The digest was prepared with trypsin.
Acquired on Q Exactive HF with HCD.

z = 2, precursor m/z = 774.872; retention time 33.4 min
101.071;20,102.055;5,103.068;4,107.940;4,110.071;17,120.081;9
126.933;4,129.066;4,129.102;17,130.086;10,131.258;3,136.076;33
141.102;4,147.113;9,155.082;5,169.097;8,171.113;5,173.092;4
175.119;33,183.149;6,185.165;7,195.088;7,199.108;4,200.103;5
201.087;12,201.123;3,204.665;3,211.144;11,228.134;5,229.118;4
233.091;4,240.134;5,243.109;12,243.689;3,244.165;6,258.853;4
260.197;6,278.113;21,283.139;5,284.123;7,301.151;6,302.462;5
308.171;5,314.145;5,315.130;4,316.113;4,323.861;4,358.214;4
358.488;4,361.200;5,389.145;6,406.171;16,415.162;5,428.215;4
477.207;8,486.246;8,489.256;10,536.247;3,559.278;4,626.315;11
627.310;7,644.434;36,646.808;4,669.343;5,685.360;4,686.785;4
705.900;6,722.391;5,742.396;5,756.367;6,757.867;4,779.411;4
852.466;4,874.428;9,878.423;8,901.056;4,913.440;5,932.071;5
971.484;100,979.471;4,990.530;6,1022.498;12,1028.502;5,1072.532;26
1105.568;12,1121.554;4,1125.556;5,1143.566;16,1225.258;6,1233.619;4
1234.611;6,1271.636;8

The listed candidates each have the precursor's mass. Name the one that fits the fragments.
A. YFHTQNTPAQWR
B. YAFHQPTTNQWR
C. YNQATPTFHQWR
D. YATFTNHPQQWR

Best fit: C

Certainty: almost certain, 99%
Peak annotations: 101.071 = imm(Q) | 110.071 = imm(H) | 120.081 = imm(F) | 136.076 = imm(Y) | 155.082 = internal-AT-H2O | 171.113 = internal-TP-CO | 173.092 = internal-AT | 175.119 = y1 | 199.108 = internal-TP | 200.103 = internal-QA | 243.109 = internal-NQ | 278.113 = b2 | 283.139 = internal-QAT-H2O | 301.151 = internal-QAT | 314.145 = internal-NQA | 361.200 = y2 | 389.145 = b3-NH3 | 406.171 = b3 | 477.207 = b4 | 486.246 = y7(2+) | 489.256 = y3 | 626.315 = y4 | 627.310 = y10-H2O(2+) | 874.428 = y6 | 971.484 = y7 | 1072.532 = y8 | 1125.556 = y9-H2O | 1143.566 = y9 | 1271.636 = y10